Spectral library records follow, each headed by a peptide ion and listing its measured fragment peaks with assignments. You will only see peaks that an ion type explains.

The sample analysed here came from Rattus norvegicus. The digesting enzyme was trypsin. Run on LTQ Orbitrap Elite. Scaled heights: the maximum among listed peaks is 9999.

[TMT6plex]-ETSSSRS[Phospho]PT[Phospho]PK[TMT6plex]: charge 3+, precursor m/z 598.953
#1 230.17/4927 intact tag
#2 237.17/532 y2^2
#3 359.21/784 b1
#4 376.28/2895 y1
#5 439.23/2732 b6^2
#6 473.33/9999 y2
#7 473.74/4887 b7-H3PO4^2
#8 513.73/516 b7-H2O^2
#9 522.73/1277 b7^2
#10 556.37/507 y3-H3PO4
#11 566.29/3055 prec-H3PO4^3
#12 612.78/3355 b9-H3PO4^2
#13 616.32/536 b4-H2O
#14 619.31/681 y9-H3PO4^2
#15 634.32/1006 b4
#16 653.42/1232 y4-H3PO4
P(correct): 0.99